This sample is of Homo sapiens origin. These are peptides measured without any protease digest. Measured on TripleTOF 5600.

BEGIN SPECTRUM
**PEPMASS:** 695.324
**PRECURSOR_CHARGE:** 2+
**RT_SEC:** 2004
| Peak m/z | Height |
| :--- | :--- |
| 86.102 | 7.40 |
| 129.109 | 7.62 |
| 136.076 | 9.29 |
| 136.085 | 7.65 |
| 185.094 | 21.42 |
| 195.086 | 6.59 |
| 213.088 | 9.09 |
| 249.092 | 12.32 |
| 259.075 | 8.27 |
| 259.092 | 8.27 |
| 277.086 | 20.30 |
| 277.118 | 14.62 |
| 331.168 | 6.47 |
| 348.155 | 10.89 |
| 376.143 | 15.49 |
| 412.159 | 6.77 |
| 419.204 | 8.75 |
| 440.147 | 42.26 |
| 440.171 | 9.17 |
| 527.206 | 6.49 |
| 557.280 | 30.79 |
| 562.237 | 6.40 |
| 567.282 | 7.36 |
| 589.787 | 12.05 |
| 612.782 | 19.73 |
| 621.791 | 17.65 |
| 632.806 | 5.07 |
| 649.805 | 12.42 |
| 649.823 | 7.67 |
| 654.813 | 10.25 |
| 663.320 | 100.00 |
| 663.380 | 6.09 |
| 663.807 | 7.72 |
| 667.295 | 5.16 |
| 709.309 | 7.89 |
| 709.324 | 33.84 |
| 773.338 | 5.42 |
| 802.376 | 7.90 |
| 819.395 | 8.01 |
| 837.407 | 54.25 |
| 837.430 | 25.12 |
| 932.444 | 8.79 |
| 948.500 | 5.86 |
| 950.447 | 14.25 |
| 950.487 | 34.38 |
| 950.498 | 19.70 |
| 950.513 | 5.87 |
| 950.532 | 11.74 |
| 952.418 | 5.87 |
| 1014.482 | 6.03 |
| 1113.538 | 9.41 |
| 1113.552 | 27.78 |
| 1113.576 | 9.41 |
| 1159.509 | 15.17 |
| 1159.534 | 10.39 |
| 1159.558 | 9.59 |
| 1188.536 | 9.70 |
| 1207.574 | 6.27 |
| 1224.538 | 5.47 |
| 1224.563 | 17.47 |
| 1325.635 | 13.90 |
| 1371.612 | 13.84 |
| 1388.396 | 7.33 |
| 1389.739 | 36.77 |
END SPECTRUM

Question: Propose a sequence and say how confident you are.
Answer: M[Oxidation]EYLKEREEF (firm)

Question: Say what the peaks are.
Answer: b5-H2O 663.320, y6 837.407, b3 440.147, y8++ 557.280, y8 1113.552, b2 277.086, b9++ 612.782, y7 950.498, b9 1224.563, y2-H2O 277.118, a2 249.092, Y immonium 136.076, b2-CH4SO 213.088, y6++ 419.204, b2-H2O 259.075, int EE 259.092, y6-H2O 819.395, y5 709.309, a3 412.159

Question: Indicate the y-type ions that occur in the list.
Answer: y5, y6, y7 and y8.

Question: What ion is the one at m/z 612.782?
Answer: The m/z 612.782 peak is b9++, meaning the first 9 residues (MEYLKEREE), charge 2+.

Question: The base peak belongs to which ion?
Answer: m/z 663.320 is identified as b5-H2O, representing the first 5 residues (MEYLK), charge 1+ after loss of water.